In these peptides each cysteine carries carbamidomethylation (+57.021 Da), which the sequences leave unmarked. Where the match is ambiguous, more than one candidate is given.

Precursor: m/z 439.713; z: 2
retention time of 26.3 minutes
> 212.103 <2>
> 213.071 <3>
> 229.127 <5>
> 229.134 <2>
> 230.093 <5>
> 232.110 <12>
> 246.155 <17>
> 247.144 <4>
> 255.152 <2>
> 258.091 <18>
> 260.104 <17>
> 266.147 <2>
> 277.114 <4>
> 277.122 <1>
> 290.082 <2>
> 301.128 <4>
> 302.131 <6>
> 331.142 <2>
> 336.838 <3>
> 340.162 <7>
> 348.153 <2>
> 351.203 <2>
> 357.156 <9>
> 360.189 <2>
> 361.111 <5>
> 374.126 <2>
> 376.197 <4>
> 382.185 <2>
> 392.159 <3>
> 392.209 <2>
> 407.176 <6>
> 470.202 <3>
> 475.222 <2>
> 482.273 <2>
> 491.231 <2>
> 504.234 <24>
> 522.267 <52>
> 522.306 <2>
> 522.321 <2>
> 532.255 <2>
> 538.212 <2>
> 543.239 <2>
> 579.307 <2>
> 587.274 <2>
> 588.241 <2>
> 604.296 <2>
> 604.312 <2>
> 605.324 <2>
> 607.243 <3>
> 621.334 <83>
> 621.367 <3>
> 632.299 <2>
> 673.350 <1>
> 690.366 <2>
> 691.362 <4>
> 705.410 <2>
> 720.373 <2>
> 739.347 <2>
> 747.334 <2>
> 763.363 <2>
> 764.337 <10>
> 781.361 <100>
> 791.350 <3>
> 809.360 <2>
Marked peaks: 246.155 (y2), 522.267 (y4), 621.334 (y5), 781.361 (y6), 258.091 (b2), 357.156 (b3), 504.234 (b4), 229.127 (y2-NH3), 604.312 (y5-NH3), 763.363 (y6-H2O), 764.337 (y6-NH3), 382.185 (y6-H2O^2+), 230.093 (a2), 232.110 (int CV-CO), 247.144 (int VF), 260.104 (int CV), 348.153 (int FEA), 407.176 (int CVF)
Leading candidate: PCVFEAR
Est. probability: 0.98
PTMs: only the fixed ones | Elemental formula: C38H59N11O11S | Calculated mass: 877.4116 Da | Explained intensity: 76% | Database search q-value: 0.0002 | Protein match: Sensor protein DivL (divL, Q9RQQ9) | Residues: 120-126 | Species: Caulobacter vibrioides | Observed mass: 877.411 Da

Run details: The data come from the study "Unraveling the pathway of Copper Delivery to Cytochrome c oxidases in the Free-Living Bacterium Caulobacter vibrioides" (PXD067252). Sample organism: Caulobacter vibrioides NA1000. Sample conditions: strain: NA1000; material: whole cells. Digestion was done with trypsin. These spectra were measured on timsTOF Pro.